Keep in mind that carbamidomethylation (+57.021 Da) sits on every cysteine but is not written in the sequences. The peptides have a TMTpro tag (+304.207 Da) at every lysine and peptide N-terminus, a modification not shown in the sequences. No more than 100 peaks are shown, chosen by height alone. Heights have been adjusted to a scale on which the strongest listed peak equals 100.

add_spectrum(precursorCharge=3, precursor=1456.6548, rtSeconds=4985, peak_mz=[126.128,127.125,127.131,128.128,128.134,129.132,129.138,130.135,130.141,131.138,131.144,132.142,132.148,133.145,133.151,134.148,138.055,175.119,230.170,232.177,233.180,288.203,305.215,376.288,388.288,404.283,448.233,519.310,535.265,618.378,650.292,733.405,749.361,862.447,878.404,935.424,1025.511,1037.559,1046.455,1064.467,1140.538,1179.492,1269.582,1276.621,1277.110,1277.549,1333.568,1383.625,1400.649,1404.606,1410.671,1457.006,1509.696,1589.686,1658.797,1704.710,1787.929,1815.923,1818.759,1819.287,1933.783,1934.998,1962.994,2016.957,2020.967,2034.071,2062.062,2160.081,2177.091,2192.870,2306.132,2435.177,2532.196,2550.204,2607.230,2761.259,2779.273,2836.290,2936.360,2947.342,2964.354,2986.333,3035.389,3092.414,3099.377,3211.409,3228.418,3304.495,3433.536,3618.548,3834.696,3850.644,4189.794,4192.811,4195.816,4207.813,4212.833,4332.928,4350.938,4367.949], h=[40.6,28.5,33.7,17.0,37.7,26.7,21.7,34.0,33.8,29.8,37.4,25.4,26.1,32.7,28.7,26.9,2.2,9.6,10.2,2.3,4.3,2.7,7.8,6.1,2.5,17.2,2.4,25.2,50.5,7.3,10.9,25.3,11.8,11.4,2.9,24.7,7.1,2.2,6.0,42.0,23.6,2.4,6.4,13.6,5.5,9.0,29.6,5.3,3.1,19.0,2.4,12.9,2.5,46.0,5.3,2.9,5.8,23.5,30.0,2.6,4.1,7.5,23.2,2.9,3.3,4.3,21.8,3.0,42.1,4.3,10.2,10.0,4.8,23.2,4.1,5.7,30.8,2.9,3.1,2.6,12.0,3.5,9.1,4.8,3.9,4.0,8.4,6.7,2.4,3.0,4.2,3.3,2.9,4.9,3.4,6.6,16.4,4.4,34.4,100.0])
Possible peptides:
- VDVDEYDENKFVDEEDGGDGQAGPDEGEVDSCLR 99%
Mods: only the fixed ones
Mass error: -0.1 ppm
Share of listed intensity explained: 88%
Bonds covered: 33 of 33
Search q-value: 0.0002
Species: Rattus norvegicus
Residues the ladder does not order: none
Fragment ions:
  175.119 y1
  288.203 y2
  448.233 y3
  535.265 y4
  650.292 y5
  749.361 y6
  878.404 y7
  935.424 y8
  1064.467 y9
  1179.492 y10
  1333.568 y12
  1404.606 y13
  1589.686 y15
  1704.710 y16
  1818.759 y18
  1933.783 y19
  3099.377 y26
  3228.418 y27
  404.283 b1
  519.310 b2
  618.378 b3
  733.405 b4
  862.447 b5
  1025.511 b6
  1140.538 b7
  1269.582 b8
  1383.625 b9
  1815.923 b10
  1962.994 b11
  2062.062 b12
  2177.091 b13
  2306.132 b14
  2435.177 b15
  2550.204 b16
  2607.230 b17
  2779.273 b19
  2836.290 b20
  2964.354 b21
  3035.389 b22
  3092.414 b23
  3304.495 b25
  3433.536 b26
  1046.455 y9-H2O
  3211.409 y27-NH3
  3618.548 y30-NH3
  2160.081 b13-NH3
  2532.196 b16-H2O
  2761.259 b19-H2O
  2947.342 b21-NH3
  1509.696 b22-NH3^2
  376.288 a1
  1787.929 a10
  1934.998 a11
  2034.071 a12
  2936.360 a21
  4367.949 prec
  305.215 intact tag
  126.128 tag reporter
  127.125 tag reporter
  127.131 tag reporter
  128.128 tag reporter
  128.134 tag reporter
  129.132 tag reporter
  129.138 tag reporter
  130.135 tag reporter
  130.141 tag reporter
  131.138 tag reporter
  131.144 tag reporter
  132.142 tag reporter
  132.148 tag reporter
  133.145 tag reporter
  133.151 tag reporter
  134.148 tag reporter

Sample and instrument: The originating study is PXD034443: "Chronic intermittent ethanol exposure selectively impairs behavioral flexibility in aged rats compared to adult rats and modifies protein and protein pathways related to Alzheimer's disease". The biological material was derived from Rattus norvegicus. Sample conditions: material: hippocampus; time: young adult (8 weeks old at start); tmt mix: ethanol gavage and water gavage rats; fraction: 1. The digestion used trypsin. Instrument: Q Exactive HF.